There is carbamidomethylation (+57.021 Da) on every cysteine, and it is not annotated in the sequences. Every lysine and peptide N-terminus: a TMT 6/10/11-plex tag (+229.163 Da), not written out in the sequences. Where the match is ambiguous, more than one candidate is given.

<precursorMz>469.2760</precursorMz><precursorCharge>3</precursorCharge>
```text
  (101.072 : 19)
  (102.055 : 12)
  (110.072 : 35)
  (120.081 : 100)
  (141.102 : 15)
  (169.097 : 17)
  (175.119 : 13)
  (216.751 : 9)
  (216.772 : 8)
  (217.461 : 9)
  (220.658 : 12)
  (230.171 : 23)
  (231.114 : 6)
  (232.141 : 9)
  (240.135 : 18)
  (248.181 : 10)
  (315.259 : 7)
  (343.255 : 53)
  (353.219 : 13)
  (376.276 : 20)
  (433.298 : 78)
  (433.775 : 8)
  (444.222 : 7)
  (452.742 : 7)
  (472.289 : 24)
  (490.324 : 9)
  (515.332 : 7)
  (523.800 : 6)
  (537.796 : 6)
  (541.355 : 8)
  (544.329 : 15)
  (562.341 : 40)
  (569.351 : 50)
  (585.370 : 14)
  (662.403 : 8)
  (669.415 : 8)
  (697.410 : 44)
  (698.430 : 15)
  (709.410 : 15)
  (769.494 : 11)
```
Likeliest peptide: LPEQFEGK
Estimated confidence: very high
Calculated mass: 1404.8019 Da; Explained intensity: 63%; Bonds covered: 6 of 7; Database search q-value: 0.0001; Neutral mass: 1404.806 Da; Residues whose order the peaks leave open: P2-E3
Assigned peaks: 101.07 is imm. Q; 102.06 is imm. E; 120.08 is imm. F; 230.17 is intact tag; 315.26 is a1; 343.26 is b1; 376.28 is y1; 433.30 is y2; 541.36 is a3; 544.33 is y3-H2O; 562.34 is y3; 569.35 is b3; 669.42 is a4; 697.41 is b4; 709.41 is y4

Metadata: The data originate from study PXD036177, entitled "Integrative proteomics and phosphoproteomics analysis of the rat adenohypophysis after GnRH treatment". The sample material stems from Rattus norvegicus. Sample conditions: material: adenohypophysis; multiplexed conditions: negative control and GnRH (gonadorelin) treated. Proteins were digested with trypsin. Acquisition details: instrument Q Exactive HF, fragmentation HCD.